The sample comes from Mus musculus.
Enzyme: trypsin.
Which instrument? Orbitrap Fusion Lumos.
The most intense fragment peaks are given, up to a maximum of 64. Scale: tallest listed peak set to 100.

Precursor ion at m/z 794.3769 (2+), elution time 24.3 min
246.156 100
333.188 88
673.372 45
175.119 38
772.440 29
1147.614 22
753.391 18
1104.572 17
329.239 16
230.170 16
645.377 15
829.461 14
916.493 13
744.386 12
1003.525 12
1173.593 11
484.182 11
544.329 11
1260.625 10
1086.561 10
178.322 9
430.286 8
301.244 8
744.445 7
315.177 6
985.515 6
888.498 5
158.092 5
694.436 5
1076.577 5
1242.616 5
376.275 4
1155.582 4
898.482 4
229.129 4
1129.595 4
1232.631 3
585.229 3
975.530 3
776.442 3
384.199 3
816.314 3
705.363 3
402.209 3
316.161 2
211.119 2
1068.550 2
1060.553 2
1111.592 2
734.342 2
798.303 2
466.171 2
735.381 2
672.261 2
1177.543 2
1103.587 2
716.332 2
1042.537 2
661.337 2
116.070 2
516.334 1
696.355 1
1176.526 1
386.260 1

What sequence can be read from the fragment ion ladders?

At charge 2+, a precursor m/z of 794.3769 gives a neutral mass of 1586.739 Da.

y series (read from the C-terminus; start 19.018, water plus a proton):
y1 175.119: +156.101 = R
y2 246.156: +71.037 = A
y3 333.188: +87.032 = S
y4 484.182: +150.994 = C(+47.98)
y5 585.229: +101.047 = T
y6 672.261: +87.032 = S
y8 816.314: +144.053 = possibly G + S (order not shown)
Subtracting the last y ion from MH+: 771.43 = residues not identified by this step

With a proton (1.007) as the starting point, the b ladder from the N-terminus reads:
b1 329.239: +328.232 = V with the terminal +229.16
b2 430.286: +101.047 = T
b3 544.329: +114.043 = N
b4 673.372: +129.043 = E
b5 772.440: +99.068 = V
b6 829.461: +57.021 = G
b7 916.493: +87.032 = S
b8 1003.525: +87.032 = S
b9 1104.572: +101.047 = T

The peptide assignment is [+229.1629]-VTNEVGSSTC[+47.9847]SAR, for which the calculated mass is 1586.741 Da.

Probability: 0.90
Interpreted peaks: 158.092: y1-NH3 | 175.119: y1 | 229.129: y2-NH3 | 230.170: whole tag | 246.156: y2 | 301.244: a1 | 315.177: y3-H2O | 316.161: y3-NH3 | 329.239: b1 | 333.188: y3 | 430.286: b2 | 466.171: y4-H2O | 484.182: y4 | 516.334: a3 | 544.329: b3 | 585.229: y5 | 645.377: a4 | 672.261: y6 | 673.372: b4 | 744.445: a5 | 772.440: b5 | 798.303: y8-H2O | 816.314: y8 | 829.461: b6 | 888.498: a7 | 898.482: b7-H2O | 916.493: b7 | 975.530: a8 | 985.515: b8-H2O | 1003.525: b8 | 1076.577: a9 | 1086.561: b9-H2O | 1104.572: b9